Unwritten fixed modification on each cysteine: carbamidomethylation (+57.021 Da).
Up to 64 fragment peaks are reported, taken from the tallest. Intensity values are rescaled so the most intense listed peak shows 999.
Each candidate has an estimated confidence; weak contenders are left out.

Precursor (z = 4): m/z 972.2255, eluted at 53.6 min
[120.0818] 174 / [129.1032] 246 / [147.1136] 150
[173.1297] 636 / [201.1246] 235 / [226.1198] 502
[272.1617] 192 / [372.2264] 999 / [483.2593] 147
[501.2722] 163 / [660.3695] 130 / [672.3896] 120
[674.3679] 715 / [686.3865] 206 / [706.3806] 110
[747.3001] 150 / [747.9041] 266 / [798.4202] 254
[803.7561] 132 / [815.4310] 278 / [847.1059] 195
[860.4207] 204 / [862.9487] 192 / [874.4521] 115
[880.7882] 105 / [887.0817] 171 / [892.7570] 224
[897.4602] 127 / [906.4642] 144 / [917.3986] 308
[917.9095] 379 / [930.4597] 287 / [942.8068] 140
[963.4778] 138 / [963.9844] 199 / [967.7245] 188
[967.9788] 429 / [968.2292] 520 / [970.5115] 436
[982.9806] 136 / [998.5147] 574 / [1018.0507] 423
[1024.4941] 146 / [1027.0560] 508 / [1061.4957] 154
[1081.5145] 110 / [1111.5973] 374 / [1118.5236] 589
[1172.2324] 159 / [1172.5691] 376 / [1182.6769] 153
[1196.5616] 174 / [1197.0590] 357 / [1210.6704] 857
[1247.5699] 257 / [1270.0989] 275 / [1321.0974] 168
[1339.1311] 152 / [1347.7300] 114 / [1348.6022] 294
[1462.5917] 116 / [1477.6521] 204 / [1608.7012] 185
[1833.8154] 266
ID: SIAIMRPNN(+0.98)LVHFTESKLPQMETEGMDEGKEPQK (65%) or SIAIMRPN(+0.98)NLVHFTESKLPQMETEGMDEGKEPQK (35%)
Same sequence; the site is what is uncertain.
Assigned peaks under the best match: 147.1136 = y1 +K; 372.2264 = y3 +PQ; 501.2722 = y4 +E; 686.3865 = y6 +GK; 815.4310 = y7 +E; 930.4597 = y8 +D; 1061.4957 = y9 +M; 1118.5236 = y10 +G; 1247.5699 = y11 +E; 1348.6022 = y12 +T; 1477.6521 = y13 +E; 1608.7012 = y14 +M; 1833.8154 = y16 +PQ; 1081.5145 = y19^2 +SKL; 1196.5616 = y21^2 +TE; 1270.0989 = y22^2 +F; 892.7570 = y23^3 +H; 963.4778 = y25^3 +LV; 201.1246 = b2 +SI; 272.1617 = b3 +A; 672.3896 = b6 +IMR; 998.5147 = b9 +PNN(+0.98); 1111.5973 = b10 +L; 1210.6704 = b11 +V; 1347.7300 = b12 +H; 674.3679 = b12^2; 747.9041 = b13^2 +F; 798.4202 = b14^2 +T; 862.9487 = b15^2 +E; 906.4642 = b16^2 +S; 970.5115 = b17^2 +K; 1027.0560 = b18^2 +L; 803.7561 = b21^3 +PQM; 1024.4941 = b27^3; 1172.2324 = b31^3; 129.1032 = y1-18; 483.2593 = y4-18; 897.4602 = b16-18^2; 1018.0507 = b18-18^2; 173.1297 = a2; 1182.6769 = a11; 967.7245 = precursor-18^4; 967.9788 = precursor-17^4; 226.1198 = internal-PQ; 120.0818 = imm F; 968.2292 = precursor-17^4 M+1; 1172.5691 = b31^3 M+1; 1197.0590 = y21^2 M+1

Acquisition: The protease here was trypsin. Instrument used: Orbitrap Exploris 480. Fragmentation used: HCD.